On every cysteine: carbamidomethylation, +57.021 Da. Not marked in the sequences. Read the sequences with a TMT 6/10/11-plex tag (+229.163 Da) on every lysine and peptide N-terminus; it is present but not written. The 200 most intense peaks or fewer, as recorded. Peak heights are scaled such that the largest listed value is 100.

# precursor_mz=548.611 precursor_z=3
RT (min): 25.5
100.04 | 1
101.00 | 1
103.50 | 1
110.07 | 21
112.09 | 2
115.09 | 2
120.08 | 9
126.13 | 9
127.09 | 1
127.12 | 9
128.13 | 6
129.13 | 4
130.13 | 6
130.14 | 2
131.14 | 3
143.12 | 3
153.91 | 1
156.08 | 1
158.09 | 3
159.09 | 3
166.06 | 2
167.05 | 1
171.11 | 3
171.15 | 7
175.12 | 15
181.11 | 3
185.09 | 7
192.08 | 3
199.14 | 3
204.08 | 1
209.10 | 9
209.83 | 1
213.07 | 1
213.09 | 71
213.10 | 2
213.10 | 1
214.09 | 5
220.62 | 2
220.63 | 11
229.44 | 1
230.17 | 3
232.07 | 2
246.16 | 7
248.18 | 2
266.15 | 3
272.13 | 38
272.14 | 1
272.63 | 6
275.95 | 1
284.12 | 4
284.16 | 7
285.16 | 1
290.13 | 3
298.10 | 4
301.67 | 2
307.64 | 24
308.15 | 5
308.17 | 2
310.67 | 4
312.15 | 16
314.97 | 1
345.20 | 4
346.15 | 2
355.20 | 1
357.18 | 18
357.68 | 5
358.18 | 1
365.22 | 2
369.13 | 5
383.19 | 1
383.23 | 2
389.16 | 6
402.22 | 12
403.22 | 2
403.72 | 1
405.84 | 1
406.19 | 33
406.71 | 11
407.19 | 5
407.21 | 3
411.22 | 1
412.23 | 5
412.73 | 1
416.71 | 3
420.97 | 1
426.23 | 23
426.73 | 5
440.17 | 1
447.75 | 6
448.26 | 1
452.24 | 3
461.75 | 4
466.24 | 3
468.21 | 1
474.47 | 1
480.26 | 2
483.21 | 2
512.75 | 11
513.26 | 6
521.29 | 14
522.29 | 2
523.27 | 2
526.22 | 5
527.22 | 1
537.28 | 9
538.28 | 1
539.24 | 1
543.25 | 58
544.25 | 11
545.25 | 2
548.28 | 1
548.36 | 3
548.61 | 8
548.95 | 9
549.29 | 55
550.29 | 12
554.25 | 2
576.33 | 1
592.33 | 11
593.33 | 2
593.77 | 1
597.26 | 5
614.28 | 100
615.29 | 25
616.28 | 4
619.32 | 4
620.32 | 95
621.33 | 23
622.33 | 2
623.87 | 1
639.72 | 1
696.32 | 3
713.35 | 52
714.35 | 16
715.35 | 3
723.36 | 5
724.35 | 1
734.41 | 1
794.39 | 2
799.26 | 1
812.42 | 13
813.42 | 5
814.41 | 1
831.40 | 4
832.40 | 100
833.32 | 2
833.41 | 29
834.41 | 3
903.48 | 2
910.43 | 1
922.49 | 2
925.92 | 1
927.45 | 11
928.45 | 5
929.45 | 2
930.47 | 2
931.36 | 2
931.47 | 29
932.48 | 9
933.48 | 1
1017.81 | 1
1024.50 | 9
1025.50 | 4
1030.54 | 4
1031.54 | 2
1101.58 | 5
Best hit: DGFAPDVVAHCAR
Assignment confidence: 0.99
Mods: only the fixed ones | Formula: C68[13C]4H111N20[15N]O21S | Theoretical neutral mass: 1642.8089 Da | Bond coverage: 11 of 12 | From protein: 2-amino-3,7-dideoxy-D-threo-hept-6-ulosonate synthase (DQK91_05050, A0A6P1ZKA1) | Protein positions: 154-166 | Measured neutral mass: 1642.811 Da | Residues the ladder does not order: F3-A4
Interpreted peaks: 110.07 imm(H), 112.09 imm(R-NH3), 120.08 imm(F), 126.13 reporter ion, 127.12 reporter ion, 128.13 reporter ion, 129.13 reporter ion, 130.13 reporter ion, 130.14 reporter ion, 131.14 reporter ion, 143.12 internal VA-CO, 158.09 y1-NH3, 171.11 internal VA, 171.15 internal VV-CO, 175.12 y1, 181.11 internal AH-CO, 185.09 internal PD-CO, 199.14 internal VV, 204.08 internal CA-CO, 209.10 internal AH, 213.09 internal PD, 214.09 internal PD+i, 230.17 intact tag, 232.07 internal CA, 246.16 y2, 272.13 y4^2, 272.63 y4^2+i, 284.12 internal APD, 298.10 internal HC, 307.64 y5^2, 308.15 y5^2+i, 308.17 internal VAH, 312.15 internal PDV, 345.20 b1, 357.18 y6^2, 357.68 y6^2+i, 358.18 y6^2+2i, 369.13 internal AHC, 383.19 internal APDV, 389.16 y3-NH3, 402.22 b2, 403.22 b2+i, 406.19 y3, 406.71 y7^2, 407.19 y3+i, 407.21 y7^2+i, 411.22 internal PDVV, 440.17 internal AHCA, 468.21 internal VAHC, 512.75 y9^2, 513.26 y9^2+i, 521.29 a3, 522.29 a3+i, 526.22 y4-NH3, 527.22 y4-NH3+i, 543.25 y4, 544.25 y4+i, 545.25 y4+2i, 548.61 p^3, 548.95 p^3+i, 592.33 a4, 593.33 a4+i, 597.26 y5-NH3, 614.28 y5, 615.29 y5+i, 619.32 internal PDVVAH, 620.32 b4, 621.33 b4+i, 622.33 b4+2i, 696.32 y6-NH3, 713.35 y6, 714.35 y6+i, 715.35 y6+2i, 812.42 y7, 813.42 y7+i, 832.40 b6, 833.41 b6+i, 834.41 b6+2i, 903.48 a7, 910.43 y8-NH3, 927.45 y8, 928.45 y8+i, 929.45 y8+2i, 931.47 b7, 932.48 b7+i, 933.48 b7+2i, 1024.50 y9, 1025.50 y9+i, 1030.54 b8, 1031.54 b8+i, 1101.58 b9

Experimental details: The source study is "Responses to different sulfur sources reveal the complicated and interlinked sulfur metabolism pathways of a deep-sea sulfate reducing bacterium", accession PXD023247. The sample originates from Oceanidesulfovibrio marinus. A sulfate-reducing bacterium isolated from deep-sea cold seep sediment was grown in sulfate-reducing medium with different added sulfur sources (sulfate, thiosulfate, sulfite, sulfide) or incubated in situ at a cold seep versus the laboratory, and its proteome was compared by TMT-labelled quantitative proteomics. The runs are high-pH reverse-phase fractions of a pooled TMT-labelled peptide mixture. Conditions of this sample: run type: fraction series; strain: CS1; material: cells. Proteins were subjected to digestion with trypsin. Spectra from Q Exactive Plus, fragmentation method HCD.